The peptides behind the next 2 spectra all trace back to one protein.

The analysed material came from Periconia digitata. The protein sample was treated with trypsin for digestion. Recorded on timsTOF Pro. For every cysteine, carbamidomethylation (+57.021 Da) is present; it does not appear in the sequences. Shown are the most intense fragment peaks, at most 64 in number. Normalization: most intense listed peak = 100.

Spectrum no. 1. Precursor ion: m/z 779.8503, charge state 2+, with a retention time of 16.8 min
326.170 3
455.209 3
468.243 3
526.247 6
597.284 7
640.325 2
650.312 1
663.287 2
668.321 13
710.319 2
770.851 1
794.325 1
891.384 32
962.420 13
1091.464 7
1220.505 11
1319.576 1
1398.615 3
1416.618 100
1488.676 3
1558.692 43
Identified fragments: 663.287 = y5+; 794.325 = y6+ +M; 891.384 = y7+ +P; 962.420 = y8+ +A; 1091.464 = y9+ +E; 1220.505 = y10+ +E; 1319.576 = y11+ +V; 1416.618 = y12+ +P; 468.243 = b5+; 597.284 = b6+ +E; 668.321 = b7+ +A; 1398.615 = y12-H2O+; 650.312 = b7-H2O+; 640.325 = a7+; 770.851 = p-H2O++; 1558.692 = p+; 326.170 = int. PVE; 455.209 = int. PVEE; 526.247 = int. PVEEA
Peptide matches: {"AAPVEEAPMTEEER": 0.99}

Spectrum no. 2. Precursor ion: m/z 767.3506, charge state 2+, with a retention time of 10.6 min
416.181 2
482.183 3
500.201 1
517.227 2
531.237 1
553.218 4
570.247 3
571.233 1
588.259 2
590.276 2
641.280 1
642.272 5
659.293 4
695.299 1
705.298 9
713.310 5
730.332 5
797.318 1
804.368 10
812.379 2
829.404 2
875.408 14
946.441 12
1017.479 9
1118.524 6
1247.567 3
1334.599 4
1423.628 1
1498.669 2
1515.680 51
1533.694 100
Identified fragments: 590.276 = y5+; 705.298 = y6+ +D; 804.368 = y7+ +V; 875.408 = y8+ +A; 946.441 = y9+ +A; 1017.479 = y10+ +A; 1118.524 = y11+ +T; 1247.567 = y12+ +E; 1334.599 = y13+ +S; 517.227 = b5+; 588.259 = b6+ +A; 659.293 = b7+ +A; 730.332 = b8+ +A; 829.404 = b9+ +V; 500.201 = b5-NH3+; 570.247 = b6-H2O+; 571.233 = b6-NH3+; 641.280 = b7-H2O+; 642.272 = b7-NH3+; 713.310 = b8-NH3+; 812.379 = b9-NH3+; 1533.694 = p+
Peptide matches: {"QASETAAAVDDQAEK": 0.99}

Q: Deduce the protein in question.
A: PWWP domain-containing protein (PDIGIT_LOCUS2100, A0A9W4U6I9).

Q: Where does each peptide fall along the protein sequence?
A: QASETAAAVDDQAEK (53-67), AAPVEEAPMTEEER (371-384).

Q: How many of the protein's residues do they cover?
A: Out of 566 residues, 29; that is 5%.